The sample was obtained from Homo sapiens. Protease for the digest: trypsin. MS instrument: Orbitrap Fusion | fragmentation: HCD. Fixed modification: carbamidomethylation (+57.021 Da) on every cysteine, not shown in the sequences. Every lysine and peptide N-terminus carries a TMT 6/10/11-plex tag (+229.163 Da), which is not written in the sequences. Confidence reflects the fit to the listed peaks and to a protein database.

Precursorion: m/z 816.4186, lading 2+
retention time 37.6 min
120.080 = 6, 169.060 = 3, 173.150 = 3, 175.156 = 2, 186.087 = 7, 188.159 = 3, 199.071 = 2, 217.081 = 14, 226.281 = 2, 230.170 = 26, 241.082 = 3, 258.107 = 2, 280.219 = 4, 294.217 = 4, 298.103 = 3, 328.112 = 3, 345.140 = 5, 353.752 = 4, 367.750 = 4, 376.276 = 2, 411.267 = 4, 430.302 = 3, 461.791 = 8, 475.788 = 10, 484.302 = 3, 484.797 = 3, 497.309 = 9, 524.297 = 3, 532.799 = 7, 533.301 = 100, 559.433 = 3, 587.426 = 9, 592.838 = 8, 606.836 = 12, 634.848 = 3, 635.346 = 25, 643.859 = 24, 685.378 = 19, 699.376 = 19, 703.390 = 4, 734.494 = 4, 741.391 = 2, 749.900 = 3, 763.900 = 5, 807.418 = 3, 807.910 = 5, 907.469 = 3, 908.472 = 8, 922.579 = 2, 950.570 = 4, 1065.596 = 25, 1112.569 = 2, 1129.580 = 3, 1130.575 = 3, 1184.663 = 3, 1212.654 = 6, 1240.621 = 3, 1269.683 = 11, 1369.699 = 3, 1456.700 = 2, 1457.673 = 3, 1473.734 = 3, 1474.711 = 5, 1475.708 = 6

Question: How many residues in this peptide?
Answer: Number of residues: 10.

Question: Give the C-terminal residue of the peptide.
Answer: Serine, i.e. S.

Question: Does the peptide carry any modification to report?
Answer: The answer is no.

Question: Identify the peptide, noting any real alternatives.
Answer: KFSEDFGQES
Confidence: 0.99

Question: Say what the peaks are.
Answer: 120.080 is imm. F, 186.087 is int. GQ, 217.081 is y2-H2O, 230.170 is cleaved tag, 258.107 is int. QE, 345.140 is y3-H2O, 524.297 is b5-H2O 2+, 533.301 is b5 2+, 559.433 is a1, 587.426 is b1, 606.836 is b6 2+, 635.346 is b7 2+, 699.376 is b8 2+, 734.494 is b2, 763.900 is b9 2+, 807.418 is p-H2O 2+, 807.910 is p-NH3 2+, 922.579 is a4, 950.570 is b4, 1065.596 is b5, 1184.663 is a6, 1212.654 is b6, 1269.683 is b7

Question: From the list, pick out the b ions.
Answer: b1, b2, b4, b5, b6, b7, b8 and b9.